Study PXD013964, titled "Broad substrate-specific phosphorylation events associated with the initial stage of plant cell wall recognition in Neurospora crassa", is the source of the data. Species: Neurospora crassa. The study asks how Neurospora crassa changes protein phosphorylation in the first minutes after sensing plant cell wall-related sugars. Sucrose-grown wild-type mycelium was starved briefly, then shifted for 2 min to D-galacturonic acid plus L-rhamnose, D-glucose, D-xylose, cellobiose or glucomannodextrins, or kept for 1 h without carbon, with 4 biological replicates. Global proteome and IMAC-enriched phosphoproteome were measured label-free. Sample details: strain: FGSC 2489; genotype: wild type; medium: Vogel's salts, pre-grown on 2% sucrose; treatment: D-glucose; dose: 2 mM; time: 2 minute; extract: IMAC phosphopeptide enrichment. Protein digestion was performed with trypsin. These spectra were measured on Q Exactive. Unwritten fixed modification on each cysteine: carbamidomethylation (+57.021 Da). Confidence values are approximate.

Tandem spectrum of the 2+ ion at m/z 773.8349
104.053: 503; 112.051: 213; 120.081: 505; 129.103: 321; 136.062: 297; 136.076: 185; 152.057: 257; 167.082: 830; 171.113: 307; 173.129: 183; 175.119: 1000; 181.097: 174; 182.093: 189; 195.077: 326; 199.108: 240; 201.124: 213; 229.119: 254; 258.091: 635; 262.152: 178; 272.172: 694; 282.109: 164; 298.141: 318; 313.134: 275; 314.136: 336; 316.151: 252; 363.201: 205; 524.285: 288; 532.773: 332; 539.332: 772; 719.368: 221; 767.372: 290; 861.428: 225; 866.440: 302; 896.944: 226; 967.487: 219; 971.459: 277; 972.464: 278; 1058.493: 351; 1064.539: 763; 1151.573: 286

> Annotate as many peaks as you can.
y1+ (175.119) | y9+ (1064.539) | imm(F) (120.081) | imm(M) (104.053) | y9++ (532.773) | y7+ (866.440) | y10+ (1151.573) | y6+ (719.368) | y8+ (967.487) | y3+ (363.201)

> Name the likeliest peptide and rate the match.
MS(ph)PSPTFNLESTR [probable, 95%]